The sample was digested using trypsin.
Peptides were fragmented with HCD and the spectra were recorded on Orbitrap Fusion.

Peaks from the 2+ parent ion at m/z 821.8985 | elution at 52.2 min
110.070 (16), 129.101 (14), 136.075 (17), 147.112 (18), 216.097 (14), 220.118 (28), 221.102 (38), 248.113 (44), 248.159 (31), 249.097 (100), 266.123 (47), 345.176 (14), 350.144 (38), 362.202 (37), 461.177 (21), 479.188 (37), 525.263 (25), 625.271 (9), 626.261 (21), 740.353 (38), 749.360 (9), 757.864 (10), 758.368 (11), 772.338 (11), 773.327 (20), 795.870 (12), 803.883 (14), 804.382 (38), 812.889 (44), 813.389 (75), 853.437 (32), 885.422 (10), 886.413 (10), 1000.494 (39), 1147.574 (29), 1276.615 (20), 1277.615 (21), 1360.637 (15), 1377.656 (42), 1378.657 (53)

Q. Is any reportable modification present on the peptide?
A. Modifications to report: none.

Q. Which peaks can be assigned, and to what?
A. 147.11 y1 | 248.16 y2 | 362.20 y3 | 525.26 y4 | 740.35 y6 | 853.44 y7 | 1147.57 y9 | 1276.62 y10 | 1377.66 y11 | 757.86 y12++ | 266.12 b2 | 129.10 y1-H2O | 345.18 y3-NH3 | 1360.64 y11-NH3 | 248.11 b2-H2O | 249.10 b2-NH3 | 350.14 b3-NH3 | 479.19 b4-NH3 | 625.27 b5-H2O | 772.34 b6-H2O | 773.33 b6-NH3 | 885.42 b7-H2O | 886.41 b7-NH3 | 812.89 precursor-H2O++ | 216.10 int NT | 110.07 immonium H | 136.08 immonium Y | 758.37 y12++ M+1 | 813.39 precursor-H2O++ M+1 | 1277.62 y10 M+1 | 1378.66 y11 M+1

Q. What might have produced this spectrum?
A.
1. QHTEFFLNTYNTK, 0.99